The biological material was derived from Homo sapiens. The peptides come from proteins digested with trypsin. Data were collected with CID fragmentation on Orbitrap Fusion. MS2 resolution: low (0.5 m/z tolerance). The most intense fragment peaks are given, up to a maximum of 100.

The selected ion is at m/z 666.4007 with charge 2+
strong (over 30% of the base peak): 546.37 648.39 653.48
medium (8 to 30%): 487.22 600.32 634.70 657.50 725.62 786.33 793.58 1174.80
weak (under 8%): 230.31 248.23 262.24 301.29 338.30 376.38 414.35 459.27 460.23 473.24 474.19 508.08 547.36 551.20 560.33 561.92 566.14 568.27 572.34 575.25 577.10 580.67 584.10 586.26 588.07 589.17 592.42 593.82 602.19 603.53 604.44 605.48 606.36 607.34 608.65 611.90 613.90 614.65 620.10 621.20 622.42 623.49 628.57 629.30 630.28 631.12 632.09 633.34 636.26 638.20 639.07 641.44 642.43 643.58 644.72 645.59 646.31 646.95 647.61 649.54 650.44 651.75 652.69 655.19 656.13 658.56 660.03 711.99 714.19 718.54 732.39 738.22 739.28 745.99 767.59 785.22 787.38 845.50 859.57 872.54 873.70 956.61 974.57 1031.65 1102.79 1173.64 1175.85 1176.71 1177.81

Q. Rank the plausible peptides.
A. [+229.1629]-AGELADK[+42.0106]K[+229.1629]
Posterior probability: 98%

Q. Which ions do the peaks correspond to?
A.
y1	376.38
a3	459.27
b3	487.22
y2	546.37
y2 isotope	547.36
a4	572.34
b4	600.32
b5-H2O	653.48
precursor-H2O++	657.50
y4	732.39
b6	786.33
b6 isotope	787.38
y5	845.50
y6	974.57
y7	1031.65

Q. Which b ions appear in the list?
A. b3, b4 and b6.

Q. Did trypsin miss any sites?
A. Count: 0.

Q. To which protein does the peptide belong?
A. Probable ATP-dependent RNA helicase DDX23 (DDX23, Q9BUQ8), residues 2 to 9.